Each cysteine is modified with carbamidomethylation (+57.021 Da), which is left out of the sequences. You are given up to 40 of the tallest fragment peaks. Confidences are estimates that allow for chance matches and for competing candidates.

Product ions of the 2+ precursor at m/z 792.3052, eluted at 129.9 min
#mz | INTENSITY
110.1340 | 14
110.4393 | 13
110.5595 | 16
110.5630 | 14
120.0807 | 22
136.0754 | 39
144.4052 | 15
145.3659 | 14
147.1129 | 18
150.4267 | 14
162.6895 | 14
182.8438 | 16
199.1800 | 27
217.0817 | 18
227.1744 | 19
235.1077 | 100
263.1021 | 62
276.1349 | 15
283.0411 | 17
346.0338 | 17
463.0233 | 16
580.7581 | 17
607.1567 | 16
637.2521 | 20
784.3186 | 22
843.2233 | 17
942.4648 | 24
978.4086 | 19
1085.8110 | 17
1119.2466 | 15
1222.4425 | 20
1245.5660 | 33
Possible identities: {"DFVDCYFDEMDK": "90%"}
Modifications: only the fixed ones | Elemental formula: C69H94N14O25S2 | Theoretical neutral mass: 1582.5956 Da | Species: Sparus aurata | Observed mass: 1582.596 Da
Peak labels: 147.11 is y1, 637.25 is y5, 784.32 is y6, 1222.44 is y9, 263.10 is b2, 235.11 is a2, 120.08 is immonium F, 136.08 is immonium Y

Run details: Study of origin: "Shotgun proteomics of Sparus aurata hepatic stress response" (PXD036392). Material from Sparus aurata was analysed. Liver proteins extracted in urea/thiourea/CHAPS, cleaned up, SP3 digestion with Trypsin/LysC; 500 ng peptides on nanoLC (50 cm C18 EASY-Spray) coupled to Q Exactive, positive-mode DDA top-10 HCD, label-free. The sample: material: liver; trial: net handling; time: 45 days. Proteolysis was carried out with trypsin. What were the spectra measured on? Q Exactive.